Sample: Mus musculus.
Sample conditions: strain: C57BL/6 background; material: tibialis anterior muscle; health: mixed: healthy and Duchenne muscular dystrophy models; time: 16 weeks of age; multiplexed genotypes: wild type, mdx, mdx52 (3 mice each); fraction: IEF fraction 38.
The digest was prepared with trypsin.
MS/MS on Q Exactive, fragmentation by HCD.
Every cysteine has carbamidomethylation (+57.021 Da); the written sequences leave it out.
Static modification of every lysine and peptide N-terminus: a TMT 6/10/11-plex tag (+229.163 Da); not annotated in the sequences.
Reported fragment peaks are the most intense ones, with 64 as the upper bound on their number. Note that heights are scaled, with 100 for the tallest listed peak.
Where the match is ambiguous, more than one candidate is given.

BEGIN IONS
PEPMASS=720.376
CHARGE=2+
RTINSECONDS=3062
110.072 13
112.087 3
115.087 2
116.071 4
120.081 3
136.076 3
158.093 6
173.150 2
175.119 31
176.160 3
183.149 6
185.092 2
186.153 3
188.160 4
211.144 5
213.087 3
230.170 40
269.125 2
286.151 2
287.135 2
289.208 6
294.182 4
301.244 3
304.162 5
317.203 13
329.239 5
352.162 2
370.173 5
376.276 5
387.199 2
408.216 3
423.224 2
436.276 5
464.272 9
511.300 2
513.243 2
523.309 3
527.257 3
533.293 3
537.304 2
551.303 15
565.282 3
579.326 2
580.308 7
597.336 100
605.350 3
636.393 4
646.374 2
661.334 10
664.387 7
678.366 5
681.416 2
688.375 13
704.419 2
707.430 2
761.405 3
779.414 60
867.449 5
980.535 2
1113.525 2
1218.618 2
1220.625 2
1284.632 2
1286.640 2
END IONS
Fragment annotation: y1 +R = 175.119; y2 +E = 304.162; y5 +PLM(ox) = 661.334; b1 +S = 317.203; b2 +F = 464.272; b3 +S = 551.303; b4 +L = 664.387; b5 +D = 779.414; y1-NH3 = 158.093; y2-H2O = 286.151; y2-NH3 = 287.135; y3-CH4SO = 387.199; y5-CH4SO = 597.336; b3-H2O = 533.293; b4-H2O = 646.374; b5-H2O = 761.405; a1 = 289.208; a2 = 436.276; a3 = 523.309; a4 = 636.393; prec-CH4SO++ = 688.375; Imm-R-NH3 = 112.087; Imm-F = 120.081; whole tag = 230.170
Proposed peptides:
1. SFSLDPLM(ox)ER, probability 99%
Modifications: oxidation on M8 | Molecular formula: C60[13C]4H103N14[15N]O20S | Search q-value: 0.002 | Protein: Tensin-2 (Tns2, Q8CGB6) | Protein positions: 118-127 | Organism: Mus musculus